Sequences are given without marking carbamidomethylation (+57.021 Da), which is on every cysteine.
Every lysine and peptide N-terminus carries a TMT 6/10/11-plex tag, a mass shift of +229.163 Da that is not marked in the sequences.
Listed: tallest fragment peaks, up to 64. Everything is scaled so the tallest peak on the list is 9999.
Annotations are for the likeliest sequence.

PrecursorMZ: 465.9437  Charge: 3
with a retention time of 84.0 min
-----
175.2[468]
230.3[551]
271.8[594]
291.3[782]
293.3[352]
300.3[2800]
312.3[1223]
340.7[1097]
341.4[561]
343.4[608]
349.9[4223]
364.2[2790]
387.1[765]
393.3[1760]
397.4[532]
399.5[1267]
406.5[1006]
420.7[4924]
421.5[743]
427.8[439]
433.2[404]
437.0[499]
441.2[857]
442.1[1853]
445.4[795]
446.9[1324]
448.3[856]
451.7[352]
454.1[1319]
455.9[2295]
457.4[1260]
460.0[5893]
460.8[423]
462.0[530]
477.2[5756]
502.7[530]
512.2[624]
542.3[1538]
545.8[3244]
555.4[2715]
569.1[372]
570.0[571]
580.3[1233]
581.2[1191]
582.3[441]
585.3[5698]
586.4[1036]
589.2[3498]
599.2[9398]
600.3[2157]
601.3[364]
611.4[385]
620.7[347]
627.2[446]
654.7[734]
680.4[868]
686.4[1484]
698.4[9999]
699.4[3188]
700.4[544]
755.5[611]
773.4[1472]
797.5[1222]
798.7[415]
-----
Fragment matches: 175.2 is y1, 300.3 is y5 2+, 312.3 is y2, 349.9 is y6 2+, 399.5 is b5 2+, 406.5 is y7 2+, 427.8 is b6 2+, 441.2 is y3, 460.0 is prec-H2O 3+, 542.3 is y4, 585.3 is b3, 586.4 is b3 isotope, 599.2 is y5, 600.3 is y5 isotope, 611.4 is b9 2+, 680.4 is b4-H2O or y6-H2O, 698.4 is b4, 699.4 is b4 isotope, 797.5 is b5, 798.7 is b5 isotope
Peptide candidates:
  LIEIVGTEHR	firm
Modified residues: only the fixed ones
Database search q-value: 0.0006

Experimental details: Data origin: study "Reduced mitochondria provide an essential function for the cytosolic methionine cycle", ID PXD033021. Sample from Paratrimastix pyriformis. Differential centrifugation fractions (9 pellets plus cytosol); SP3 trypsin digestion; TMT10plex labelling; pooled and high-pH reversed-phase fractionated into 8 fractions; nanoLC on 50 cm EASY-Spray column, Orbitrap Fusion SPS-MS3. Experimental condition: material: cells; tmt channels: differential centrifugation subcellular fractions (LOPIT). Enzyme: trypsin. MS2 spectra: CID, acquired on Orbitrap Fusion. Fragment m/z values are accurate only to about 0.5.